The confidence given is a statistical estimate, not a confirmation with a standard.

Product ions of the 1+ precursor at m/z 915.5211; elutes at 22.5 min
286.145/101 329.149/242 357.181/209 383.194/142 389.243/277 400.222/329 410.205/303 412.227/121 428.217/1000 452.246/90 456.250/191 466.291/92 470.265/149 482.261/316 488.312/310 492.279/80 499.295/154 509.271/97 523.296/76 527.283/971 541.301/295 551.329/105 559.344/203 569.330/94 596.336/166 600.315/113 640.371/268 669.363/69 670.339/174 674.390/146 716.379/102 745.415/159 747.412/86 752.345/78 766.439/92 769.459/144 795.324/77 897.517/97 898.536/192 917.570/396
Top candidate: AVADAVIEK - 0.99
Formula: C40H70N10O14
Theoretical neutral mass: 914.5073 Da
Share of listed intensity explained: 54%
Bond coverage: 5 of 8
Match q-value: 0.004
Source protein: Tryptophan--tRNA ligase, mitochondrial (WARS2, Q9UGM6)
Protein positions: 305-313
Neutral mass: 914.514 Da
Order taken from the database: A1-V2, A3-D4, E8-K9
Labelled peaks:
286.145/101(int VAD) 329.149/242(n/a) 357.181/209(b4) 383.194/142(n/a) 389.243/277(y3) 400.222/329(a5) 410.205/303(b5-H2O) 412.227/121(n/a) 428.217/1000(b5) 452.246/90(n/a) 456.250/191(n/a) 466.291/92(n/a) 470.265/149(n/a) 482.261/316(n/a) 488.312/310(y4) 492.279/80(n/a) 499.295/154(a6) 509.271/97(b6-H2O) 523.296/76(n/a) 527.283/971(b6) 541.301/295(n/a) 551.329/105(n/a) 559.344/203(y5) 569.330/94(n/a) 596.336/166(n/a) 600.315/113(n/a) 640.371/268(b7) 669.363/69(n/a) 670.339/174(n/a) 674.390/146(n/a) 716.379/102(n/a) 745.415/159(y7) 747.412/86(n/a) 752.345/78(n/a) 766.439/92(n/a) 769.459/144(n/a) 795.324/77(n/a) 897.517/97(precursor-H2O) 898.536/192(n/a) 917.570/396(n/a)

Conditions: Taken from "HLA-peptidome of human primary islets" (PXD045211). The sample was prepared from Homo sapiens. Prep note: protease digestion skipped. Acquisition was done on timsTOF SCP.